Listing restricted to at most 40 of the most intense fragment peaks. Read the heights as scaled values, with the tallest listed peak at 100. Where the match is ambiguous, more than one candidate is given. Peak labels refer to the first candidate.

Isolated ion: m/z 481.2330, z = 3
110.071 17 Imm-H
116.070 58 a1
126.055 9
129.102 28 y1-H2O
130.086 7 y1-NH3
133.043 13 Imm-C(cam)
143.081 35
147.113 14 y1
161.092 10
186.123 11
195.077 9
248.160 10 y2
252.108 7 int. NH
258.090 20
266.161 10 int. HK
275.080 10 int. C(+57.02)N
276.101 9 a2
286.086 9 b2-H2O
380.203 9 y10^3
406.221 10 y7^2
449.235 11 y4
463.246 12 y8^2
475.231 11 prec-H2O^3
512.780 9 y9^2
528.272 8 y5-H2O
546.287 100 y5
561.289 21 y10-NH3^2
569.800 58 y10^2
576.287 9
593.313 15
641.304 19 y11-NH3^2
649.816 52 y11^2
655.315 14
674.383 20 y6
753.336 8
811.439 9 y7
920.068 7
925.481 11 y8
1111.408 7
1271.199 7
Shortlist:
#1 (+42.01)-TC(+57.02)NVNHKPSNTK: almost certain
PTMs: acetylation on the N-terminus and carbamidomethylation on C2 | Chemical formula: C58H96N20O21S | Calculated mass: 1440.6780 Da | Mass error: -0.5 ppm | Intensity explained: 77% | Backbone bonds with an ion: 10 of 11 | Protein: Immunoglobulin heavy constant gamma 3 (IGHG3, P01860)

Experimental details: Biological source: Homo sapiens. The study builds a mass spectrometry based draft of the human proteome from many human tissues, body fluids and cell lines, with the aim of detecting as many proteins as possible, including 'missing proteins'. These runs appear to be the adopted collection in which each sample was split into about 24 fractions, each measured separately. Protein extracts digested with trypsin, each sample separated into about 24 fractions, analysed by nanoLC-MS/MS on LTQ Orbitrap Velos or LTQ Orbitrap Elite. Precursor fragmentation: HCD.